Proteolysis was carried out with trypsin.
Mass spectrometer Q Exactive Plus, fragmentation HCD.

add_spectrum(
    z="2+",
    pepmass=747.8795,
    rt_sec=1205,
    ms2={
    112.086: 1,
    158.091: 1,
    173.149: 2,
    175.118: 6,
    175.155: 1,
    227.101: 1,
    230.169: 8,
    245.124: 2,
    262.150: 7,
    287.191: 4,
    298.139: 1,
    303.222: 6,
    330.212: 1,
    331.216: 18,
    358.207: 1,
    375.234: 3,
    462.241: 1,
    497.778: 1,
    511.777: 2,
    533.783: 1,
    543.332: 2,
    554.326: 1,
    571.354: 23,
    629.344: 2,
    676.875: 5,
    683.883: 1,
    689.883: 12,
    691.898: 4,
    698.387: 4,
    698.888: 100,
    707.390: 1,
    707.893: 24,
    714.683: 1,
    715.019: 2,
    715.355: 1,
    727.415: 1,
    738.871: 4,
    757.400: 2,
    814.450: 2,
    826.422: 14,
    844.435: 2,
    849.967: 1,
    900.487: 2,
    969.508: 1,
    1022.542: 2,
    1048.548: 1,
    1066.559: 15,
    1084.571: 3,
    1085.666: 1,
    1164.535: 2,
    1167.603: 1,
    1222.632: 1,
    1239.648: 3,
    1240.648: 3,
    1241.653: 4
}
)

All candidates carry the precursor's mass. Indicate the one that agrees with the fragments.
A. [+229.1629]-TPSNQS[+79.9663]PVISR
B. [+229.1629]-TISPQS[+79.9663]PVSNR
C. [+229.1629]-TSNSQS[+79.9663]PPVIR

A, that is, [+229.1629]-TPSNQS[+79.9663]PVISR.

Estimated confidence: confident, 99%
Identified fragments: 698.888 = p-H3PO4 2+, 571.354 = y5, 331.216 = b1, 1066.559 = y10-H3PO4, 826.422 = b6-H3PO4, 230.169 = whole tag, 262.150 = y2, 175.118 = y1, 303.222 = a1, 738.871 = p-H2O 2+, 375.234 = y3, 629.344 = b4, 1164.535 = y10, 757.400 = b5, 1022.542 = b8-H3PO4, 245.124 = y2-NH3, 358.207 = y3-NH3, 112.086 = immonium R-NH3, 533.783 = y10-H3PO4 2+, 158.091 = y1-NH3, 554.326 = y5-NH3, 969.508 = y9-H3PO4